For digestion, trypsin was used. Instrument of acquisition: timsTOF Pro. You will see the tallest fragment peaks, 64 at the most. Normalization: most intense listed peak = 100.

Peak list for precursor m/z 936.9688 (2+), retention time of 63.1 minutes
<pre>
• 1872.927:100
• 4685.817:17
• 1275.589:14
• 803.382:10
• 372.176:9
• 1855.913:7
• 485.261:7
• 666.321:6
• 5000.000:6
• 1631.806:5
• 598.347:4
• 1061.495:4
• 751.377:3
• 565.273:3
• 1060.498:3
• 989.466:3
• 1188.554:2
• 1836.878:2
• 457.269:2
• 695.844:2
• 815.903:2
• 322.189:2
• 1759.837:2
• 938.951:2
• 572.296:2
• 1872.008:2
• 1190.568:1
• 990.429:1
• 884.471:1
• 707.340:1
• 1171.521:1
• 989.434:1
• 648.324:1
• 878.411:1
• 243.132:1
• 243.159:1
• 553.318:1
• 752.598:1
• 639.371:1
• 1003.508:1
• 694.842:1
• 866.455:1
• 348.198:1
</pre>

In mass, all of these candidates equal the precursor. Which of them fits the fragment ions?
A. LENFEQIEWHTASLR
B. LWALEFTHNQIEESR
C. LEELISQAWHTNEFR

C = LEELISQAWHTNEFR. Compare the matched b and y ions: 3 for A, 1 for B and 17 for C.

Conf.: 99%
What each peak is: 322.189 = y2 | 565.273 = y4 | 666.321 = y5 | 803.382 = y6 | 989.466 = y7 | 1060.498 = y8 | 1188.554 = y9 | 1275.589 = y10 | 694.842 = y11++ | 751.377 = y12++ | 815.903 = y13++ | 1759.837 = y14 | 243.132 = b2 | 372.176 = b3 | 485.261 = b4 | 598.347 = b5 | 884.471 = b8 | 1171.521 = y9-NH3 | 866.455 = b8-H2O | 1190.568 = b10-NH3 | 457.269 = a4 | 1872.927 = precursor | 1061.495 = y8 isotope